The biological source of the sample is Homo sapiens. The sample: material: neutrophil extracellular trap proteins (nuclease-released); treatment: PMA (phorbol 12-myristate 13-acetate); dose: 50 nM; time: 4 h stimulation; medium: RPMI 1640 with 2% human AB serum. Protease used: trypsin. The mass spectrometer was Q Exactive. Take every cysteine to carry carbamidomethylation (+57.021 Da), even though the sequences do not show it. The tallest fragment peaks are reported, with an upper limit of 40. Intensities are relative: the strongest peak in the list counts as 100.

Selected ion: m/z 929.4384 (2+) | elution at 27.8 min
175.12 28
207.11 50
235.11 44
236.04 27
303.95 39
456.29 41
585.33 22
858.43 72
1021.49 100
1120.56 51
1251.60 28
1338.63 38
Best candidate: SFVDASMVYGSEEPLAR
Posterior probability: 0.99
Modifications: none
Chemical formula: C81H124N20O28S
Calculated mass: 1856.8615 Da
Matched intensity: 88%
Bonds covered: 9 of 16
Protein's organism: Homo sapiens
Neutral mass: 1856.862 Da
Termini: one end was not made by the enzyme
Assignments: 175.12 -> y_1, 207.11 -> a_2, 235.11 -> b_2, 456.29 -> y_4, 585.33 -> y_5, 858.43 -> y_8, 1021.49 -> y_9, 1120.56 -> y_10, 1251.60 -> y_11, 1338.63 -> y_12